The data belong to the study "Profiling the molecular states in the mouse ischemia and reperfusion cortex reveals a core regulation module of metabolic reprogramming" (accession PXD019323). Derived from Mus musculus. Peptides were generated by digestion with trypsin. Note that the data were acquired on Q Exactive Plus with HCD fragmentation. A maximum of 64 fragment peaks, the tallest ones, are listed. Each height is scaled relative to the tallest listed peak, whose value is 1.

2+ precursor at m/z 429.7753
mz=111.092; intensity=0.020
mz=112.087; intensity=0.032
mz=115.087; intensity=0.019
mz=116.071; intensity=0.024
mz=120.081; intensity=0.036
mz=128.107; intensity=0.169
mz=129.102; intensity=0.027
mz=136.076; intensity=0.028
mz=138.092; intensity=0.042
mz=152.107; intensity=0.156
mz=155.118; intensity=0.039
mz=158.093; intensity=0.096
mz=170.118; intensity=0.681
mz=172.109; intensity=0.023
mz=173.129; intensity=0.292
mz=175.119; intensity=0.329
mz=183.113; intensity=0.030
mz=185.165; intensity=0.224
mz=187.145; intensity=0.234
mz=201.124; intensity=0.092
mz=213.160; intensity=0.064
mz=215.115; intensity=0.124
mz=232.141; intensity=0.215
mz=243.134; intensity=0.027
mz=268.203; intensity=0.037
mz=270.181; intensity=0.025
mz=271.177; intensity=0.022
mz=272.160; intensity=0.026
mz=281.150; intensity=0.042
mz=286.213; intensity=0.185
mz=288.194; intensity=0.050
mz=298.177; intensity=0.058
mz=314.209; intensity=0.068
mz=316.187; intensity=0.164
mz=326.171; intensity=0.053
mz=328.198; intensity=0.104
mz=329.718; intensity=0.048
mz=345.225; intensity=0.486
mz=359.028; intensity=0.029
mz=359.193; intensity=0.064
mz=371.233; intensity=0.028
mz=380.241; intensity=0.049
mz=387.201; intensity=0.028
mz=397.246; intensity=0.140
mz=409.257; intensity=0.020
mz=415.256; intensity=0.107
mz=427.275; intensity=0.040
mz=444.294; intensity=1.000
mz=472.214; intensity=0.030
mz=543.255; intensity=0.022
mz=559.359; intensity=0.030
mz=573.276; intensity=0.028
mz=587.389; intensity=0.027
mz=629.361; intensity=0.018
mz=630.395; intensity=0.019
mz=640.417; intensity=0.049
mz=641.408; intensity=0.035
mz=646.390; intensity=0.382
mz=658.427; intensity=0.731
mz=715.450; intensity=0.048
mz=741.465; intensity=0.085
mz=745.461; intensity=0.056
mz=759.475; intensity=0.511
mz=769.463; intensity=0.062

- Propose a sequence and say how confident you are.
  VTK[+86.0368]VLGR - high, 90%

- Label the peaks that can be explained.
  {"444.29": "y4", "658.43": "y5", "759.48": "y6", "345.23": "y3", "175.12": "y1", "173.13": "a2", "185.17": "internal VL-CO", "232.14": "y2", "316.19": "internal TK[+86.0368]", "397.25": "b3-H2O", "215.12": "y2-NH3", "415.26": "b3", "328.20": "y3-NH3", "158.09": "y1-NH3", "201.12": "b2", "741.47": "y6-H2O", "314.21": "b5^2", "213.16": "internal VL", "298.18": "internal TK[+86.0368]-H2O", "288.19": "internal TK[+86.0368]-CO", "380.24": "y6^2", "329.72": "y5^2", "112.09": "R-NH3 immonium", "183.11": "b2-H2O", "371.23": "y6-H2O^2", "270.18": "internal VLG"}

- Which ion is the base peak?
  The ion observed at m/z 444.294 is y4. It represents the last 4 residues (VLGR), charge 1+.

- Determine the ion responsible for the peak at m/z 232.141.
  m/z 232.141 corresponds to y2, i.e. the last 2 residues (GR), charge 1+.

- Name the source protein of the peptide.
  Small ribosomal subunit protein eS28 (Rps28, P62858), residues 14 to 20.